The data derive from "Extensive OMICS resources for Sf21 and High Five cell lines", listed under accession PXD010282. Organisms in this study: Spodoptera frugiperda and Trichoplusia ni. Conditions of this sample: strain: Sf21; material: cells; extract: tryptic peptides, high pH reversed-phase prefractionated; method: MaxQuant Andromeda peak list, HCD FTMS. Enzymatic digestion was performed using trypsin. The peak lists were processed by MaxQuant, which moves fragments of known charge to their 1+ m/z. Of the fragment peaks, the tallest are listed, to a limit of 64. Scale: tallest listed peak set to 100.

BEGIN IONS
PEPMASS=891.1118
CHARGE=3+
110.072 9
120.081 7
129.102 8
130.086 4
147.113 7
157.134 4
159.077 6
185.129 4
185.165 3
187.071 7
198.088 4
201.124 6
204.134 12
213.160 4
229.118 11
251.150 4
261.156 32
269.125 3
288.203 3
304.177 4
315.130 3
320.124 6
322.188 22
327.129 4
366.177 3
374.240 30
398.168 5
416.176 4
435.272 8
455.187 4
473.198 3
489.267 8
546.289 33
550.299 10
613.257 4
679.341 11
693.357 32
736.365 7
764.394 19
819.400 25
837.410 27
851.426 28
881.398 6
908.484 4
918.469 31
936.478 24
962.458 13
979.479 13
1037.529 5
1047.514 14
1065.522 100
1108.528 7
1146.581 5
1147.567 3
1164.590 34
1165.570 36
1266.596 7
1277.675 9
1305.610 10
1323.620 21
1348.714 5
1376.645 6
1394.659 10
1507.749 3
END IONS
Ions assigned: 147.113 y1, 204.134 y2, 261.156 y3, 374.240 y4, 489.267 y5, 546.289 y6, 693.357 y7, 764.394 y8, 851.426 y9, 979.479 y10, 1108.528 y11, 1266.596 y13, 1323.620 y14, 1394.659 y15, 1507.749 y16, 185.129 b2, 322.188 b3, 435.272 b4, 550.299 b5, 679.341 b6, 736.365 b7, 837.410 b8, 936.478 b9, 1065.522 b10, 1164.590 b11, 1277.675 b12, 1348.714 b13, 129.102 y1-H2O, 130.086 y1-NH3, 962.458 y10-NH3, 1305.610 y14-H2O, 1376.645 y15-H2O, 304.177 b3-H2O, 819.400 b8-H2O, 918.469 b9-H2O, 1047.514 b10-H2O, 1146.581 b11-H2O, 157.134 a2, 908.484 a9, 1037.529 a10, 159.077 int GT, 185.165 int VL-CO, 187.071 int EG, 201.124 int TV, 213.160 int VL, 229.118 int LD, 251.150 int IH, 315.130 int GEQ, 320.124 int FGD, 366.177 int HLD, 416.176 int TGEQ, 110.072 Imm-H, 120.081 Imm-F
Best match: AIHLDEGTVEVLAGTGEQSAFGDLGGK - confident, 99%
Elemental formula: C115H183N31O42; Intensity explained: 91%; Backbone bonds with an ion: 24 of 26; Precursor neutral mass: 2670.314 Da; Residues the ladder does not order: A1-I2, T15-G16